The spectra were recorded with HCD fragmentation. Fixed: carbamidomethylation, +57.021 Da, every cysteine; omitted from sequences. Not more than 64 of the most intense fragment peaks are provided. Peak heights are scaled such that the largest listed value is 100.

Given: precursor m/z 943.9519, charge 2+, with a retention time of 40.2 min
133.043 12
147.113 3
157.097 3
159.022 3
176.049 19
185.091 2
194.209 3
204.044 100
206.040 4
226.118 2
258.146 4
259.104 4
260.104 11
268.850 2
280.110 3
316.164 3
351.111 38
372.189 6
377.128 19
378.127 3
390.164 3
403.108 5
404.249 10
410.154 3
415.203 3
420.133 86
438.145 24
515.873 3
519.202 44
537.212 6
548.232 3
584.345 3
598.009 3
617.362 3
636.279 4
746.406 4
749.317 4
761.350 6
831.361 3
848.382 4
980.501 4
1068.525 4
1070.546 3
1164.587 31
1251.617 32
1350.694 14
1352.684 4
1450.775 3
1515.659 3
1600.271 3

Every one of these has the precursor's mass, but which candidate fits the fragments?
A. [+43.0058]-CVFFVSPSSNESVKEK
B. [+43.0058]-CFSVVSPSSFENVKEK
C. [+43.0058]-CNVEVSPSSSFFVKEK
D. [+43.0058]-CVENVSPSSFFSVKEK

Answer: B, [+43.0058]-CFSVVSPSSFENVKEK. b and y ions that find a matching peak: 3 for A, 13 for B, 3 for C and 3 for D.

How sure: 99%
Ions assigned: 204.044 = b1, 420.133 = b3-18, 519.202 = b4-18, 351.111 = b2, 1251.617 = y11, 1164.587 = y10, 438.145 = b3, 176.049 = a1, 1350.694 = y12, 133.043 = immonium C(cam), 404.249 = y3, 537.212 = b4, 258.146 = y2-18, 636.279 = b5, 980.501 = y8, 746.406 = y6, 617.362 = y5, 410.154 = a3, 548.232 = internal PSSFE, 157.097 = internal SP-28, 147.113 = y1, 185.091 = internal SP